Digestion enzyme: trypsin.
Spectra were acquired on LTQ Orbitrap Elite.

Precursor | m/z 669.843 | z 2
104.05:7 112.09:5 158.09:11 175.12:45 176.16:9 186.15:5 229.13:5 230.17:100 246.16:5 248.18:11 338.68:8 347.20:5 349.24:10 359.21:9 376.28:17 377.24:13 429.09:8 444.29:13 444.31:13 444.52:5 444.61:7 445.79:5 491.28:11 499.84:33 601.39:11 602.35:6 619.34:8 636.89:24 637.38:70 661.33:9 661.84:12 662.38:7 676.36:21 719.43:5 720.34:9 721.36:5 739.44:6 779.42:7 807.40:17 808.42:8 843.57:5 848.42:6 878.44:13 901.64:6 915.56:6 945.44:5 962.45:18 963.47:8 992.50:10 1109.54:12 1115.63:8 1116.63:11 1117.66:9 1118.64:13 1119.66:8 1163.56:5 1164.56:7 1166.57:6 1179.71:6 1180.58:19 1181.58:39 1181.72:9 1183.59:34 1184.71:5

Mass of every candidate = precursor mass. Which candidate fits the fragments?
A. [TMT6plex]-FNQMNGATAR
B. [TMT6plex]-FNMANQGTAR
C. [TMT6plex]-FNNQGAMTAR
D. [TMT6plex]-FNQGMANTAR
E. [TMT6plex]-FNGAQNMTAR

D

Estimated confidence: 0.99
What each peak is: imm. M (104.05); imm. R-NH3 (112.09); y1-NH3+ (158.09); y1+ (175.12); y2-NH3+ (229.13); whole tag (230.17); y2+ (246.16); y3+ (347.20); a1+ (349.24); b1+ (377.24); b2+ (491.28); b3+ (619.34); p-NH3++ (661.33); b4+ (676.36); y7+ (720.34); b5+ (807.40); b6+ (878.44); y9+ (962.45); b9+ (1164.56)